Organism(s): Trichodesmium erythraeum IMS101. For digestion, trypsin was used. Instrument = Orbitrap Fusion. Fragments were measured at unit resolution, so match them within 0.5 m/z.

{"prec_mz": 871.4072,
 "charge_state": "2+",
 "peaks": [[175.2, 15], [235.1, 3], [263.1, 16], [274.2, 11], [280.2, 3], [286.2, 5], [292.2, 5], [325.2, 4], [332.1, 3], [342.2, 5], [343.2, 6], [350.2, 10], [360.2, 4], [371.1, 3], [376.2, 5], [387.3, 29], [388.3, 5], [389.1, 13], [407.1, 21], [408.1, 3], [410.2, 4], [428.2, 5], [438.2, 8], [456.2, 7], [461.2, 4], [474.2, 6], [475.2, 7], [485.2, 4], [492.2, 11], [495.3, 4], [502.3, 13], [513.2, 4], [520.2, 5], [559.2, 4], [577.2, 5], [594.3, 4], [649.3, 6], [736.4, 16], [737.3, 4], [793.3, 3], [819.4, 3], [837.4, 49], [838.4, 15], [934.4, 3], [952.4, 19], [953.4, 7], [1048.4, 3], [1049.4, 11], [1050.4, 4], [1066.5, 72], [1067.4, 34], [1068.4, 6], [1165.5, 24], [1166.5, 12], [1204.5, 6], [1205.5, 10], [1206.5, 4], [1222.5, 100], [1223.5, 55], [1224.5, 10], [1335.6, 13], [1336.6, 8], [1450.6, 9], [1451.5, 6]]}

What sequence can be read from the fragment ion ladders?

Precursor m/z = 871.4072, charge = 2+, neutral mass = 1740.800 Da.

y ions in order from the C-terminus, measured from water plus a proton (19.018):
y1 175.2: +156.2 = R
y2 274.2: +99.0 = V
y3 387.3: +113.1 = L/I
y4 502.3: +115.0 = D
y5 649.3: +147.0 = F
y6 736.4: +87.1 = S
y7 837.4: +101.0 = T
y8 952.4: +115.0 = D
y9 1066.5: +114.1 = N
y10 1165.5: +99.0 = V
y11 1222.5: +57.0 = G
y12 1335.6: +113.1 = L/I
From: last y ion; to: whole peptide (MH+); difference: 406.2 = residues left unassigned

The b-ion series, read from the N-terminus, with a start of 1.007 (one proton):
b ion 292.2: +291.2 = a mass that would fit C(+57.02) + M, or K/Q + Y
b ion 407.1: +114.9 = D
b ion 520.2: +113.1 = L/I
b ion 577.2: +57.0 = G

These singly charged ions give only part of the sequence: {291.2}DLGVNDTSFDLVR. L is written for L/I.

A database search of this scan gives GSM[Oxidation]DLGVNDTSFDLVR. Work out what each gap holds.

291.2: GSM[Oxidation], 291.089 by calculation
Its calculated mass is 1740.799 Da, and the precursor gives 1740.800.

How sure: 0.99
Fragment ions:
175.2,y1
274.2,y2
387.3,y3
502.3,y4
649.3,y5
736.4,y6
837.4,y7
952.4,y8
1066.5,y9
1165.5,y10
1222.5,y11
1335.6,y12
292.2,b3
407.1,b4
520.2,b5
577.2,b6
485.2,y4-NH3
819.4,y7-H2O
934.4,y8-H2O
1048.4,y9-H2O
1049.4,y9-NH3
1204.5,y11-H2O
1205.5,y11-NH3
389.1,b4-H2O
559.2,b6-H2O
492.2,a5
1450.6,y13 or b14-H2O
388.3,y3 iso1
408.1,b4 iso1
737.3,y6 iso1
838.4,y7 iso1
953.4,y8 iso1
1050.4,y9-NH3 iso1
1067.4,y9 iso1
1166.5,y10 iso1
1206.5,y11-NH3 iso1
1223.5,y11 iso1
1336.6,y12 iso1